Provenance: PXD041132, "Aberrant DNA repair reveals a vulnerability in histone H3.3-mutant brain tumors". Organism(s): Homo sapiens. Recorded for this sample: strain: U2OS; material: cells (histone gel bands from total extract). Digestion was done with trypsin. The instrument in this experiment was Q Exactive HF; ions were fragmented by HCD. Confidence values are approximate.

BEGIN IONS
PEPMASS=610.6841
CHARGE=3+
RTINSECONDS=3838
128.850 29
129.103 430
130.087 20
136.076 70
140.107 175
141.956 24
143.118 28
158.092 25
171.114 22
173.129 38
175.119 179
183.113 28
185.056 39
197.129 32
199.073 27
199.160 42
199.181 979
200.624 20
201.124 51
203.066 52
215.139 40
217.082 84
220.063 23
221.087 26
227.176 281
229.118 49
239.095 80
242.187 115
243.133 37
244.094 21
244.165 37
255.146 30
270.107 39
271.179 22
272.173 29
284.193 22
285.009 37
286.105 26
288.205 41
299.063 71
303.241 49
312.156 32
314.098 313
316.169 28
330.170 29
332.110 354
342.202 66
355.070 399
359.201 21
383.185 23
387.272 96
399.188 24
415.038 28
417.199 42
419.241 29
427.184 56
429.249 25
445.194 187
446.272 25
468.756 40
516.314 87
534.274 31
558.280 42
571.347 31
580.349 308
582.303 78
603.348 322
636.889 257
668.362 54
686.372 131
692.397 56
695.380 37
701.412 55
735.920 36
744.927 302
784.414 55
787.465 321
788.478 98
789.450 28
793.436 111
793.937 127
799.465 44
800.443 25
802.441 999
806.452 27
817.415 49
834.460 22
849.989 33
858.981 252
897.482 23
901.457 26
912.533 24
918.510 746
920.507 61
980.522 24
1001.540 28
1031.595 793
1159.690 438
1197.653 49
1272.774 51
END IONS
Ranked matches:
1. LLDSEIKIMK[+56.0262]SEVLR: probable, 90%
Molecular formula: C81H144N20O25S
Precursor mass error: -1.5 ppm
Protein: 26S proteasome regulatory subunit 6A (PSMC3, P17980)
Protein's organism: Homo sapiens
Precursor neutral mass: 1829.030 Da
Annotated peaks: 158.092 (y1-NH3), 175.119 (y1), 185.056 (internal-DS-H2O), 199.073 (internal-SE-H2O), 199.181 (a2), 201.124 (internal-LD-CO), 203.066 (internal-DS), 215.139 (internal-EI-CO), 217.082 (internal-SE), 227.176 (b2), 229.118 (internal-LD), 242.187 (internal-IK), 243.133 (internal-EI), 271.179 (y2-NH3), 288.205 (y2), 314.098 (internal-DSE-H2O), 316.169 (internal-MK[+56.0262]), 332.110 (internal-DSE), 342.202 (b3), 387.272 (y3), 445.194 (internal-LDSE), 516.314 (y4), 558.280 (b5), 571.347 (y9-H2O++), 580.349 (y9++), 603.348 (y5), 636.889 (y10++), 701.412 (y11++), 735.920 (y12-H2O++), 744.927 (y12++), 787.465 (y6), 793.436 (y13-H2O++), 793.937 (y13-H2O++ isotope), 799.465 (b7), 802.441 (y13++), 858.981 (y14++), 918.510 (y7), 1031.595 (y8), 1159.690 (y9), 1272.774 (y10)